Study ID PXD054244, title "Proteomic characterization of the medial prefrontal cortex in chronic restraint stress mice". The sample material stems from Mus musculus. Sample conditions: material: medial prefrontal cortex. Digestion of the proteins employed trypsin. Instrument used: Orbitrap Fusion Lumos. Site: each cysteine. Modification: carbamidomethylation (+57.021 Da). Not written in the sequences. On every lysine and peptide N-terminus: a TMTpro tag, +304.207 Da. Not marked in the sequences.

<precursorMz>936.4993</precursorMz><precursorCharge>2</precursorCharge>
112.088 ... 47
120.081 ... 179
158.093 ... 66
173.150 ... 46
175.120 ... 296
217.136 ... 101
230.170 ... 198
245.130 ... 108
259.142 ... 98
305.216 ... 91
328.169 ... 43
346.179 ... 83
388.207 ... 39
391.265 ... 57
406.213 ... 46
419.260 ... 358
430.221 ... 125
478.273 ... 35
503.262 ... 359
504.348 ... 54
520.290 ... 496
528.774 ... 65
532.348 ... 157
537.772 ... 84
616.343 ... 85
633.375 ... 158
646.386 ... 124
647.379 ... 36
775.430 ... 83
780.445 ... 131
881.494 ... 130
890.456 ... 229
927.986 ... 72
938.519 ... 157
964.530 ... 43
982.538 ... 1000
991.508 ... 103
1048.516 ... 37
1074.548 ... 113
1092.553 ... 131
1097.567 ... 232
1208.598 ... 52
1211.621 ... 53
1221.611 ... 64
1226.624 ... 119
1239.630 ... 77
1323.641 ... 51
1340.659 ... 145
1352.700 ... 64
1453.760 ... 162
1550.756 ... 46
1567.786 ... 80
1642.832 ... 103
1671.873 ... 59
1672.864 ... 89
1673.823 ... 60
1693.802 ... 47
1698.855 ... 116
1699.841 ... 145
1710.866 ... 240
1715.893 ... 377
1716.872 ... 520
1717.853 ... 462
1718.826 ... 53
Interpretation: NLNEDTTFLPFTR (99%)
Formula: C78[13C]7H131N19[15N]2O26 | Calculated monoisotopic mass: 1870.9750 Da | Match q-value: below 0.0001 | From protein: Thimet oligopeptidase (Thop1, Q8C1A5) | Species: Mus musculus
Assignments:
y8 982.538
y4 520.290
y4-NH3 503.262
b1 419.260
y1 175.120
y9 1097.567
b5 890.456
imm(F) 120.081
y5 633.375
b2 532.348
y11 1340.659
b7 1092.553
y6 780.445
y7 881.494
b3 646.386
y10 1226.624
b7-H2O 1074.548
int(PF) 245.130
b6 991.508
int(PF-CO) 217.136
y2-NH3 259.142
tag ion 305.216
y5-NH3 616.343
b4 775.430
int(PFT) 346.179
b8 1239.630
parent-NH3(2+) 927.986
y1-NH3 158.093
b9 1352.700
b8-H2O 1221.611
a1 391.265
a2 504.348
y10-H2O 1208.598
y11-NH3 1323.641
imm(R-NH3) 112.088
y3-NH3 406.213
y8-H2O 964.530
int(PFT-H2O) 328.169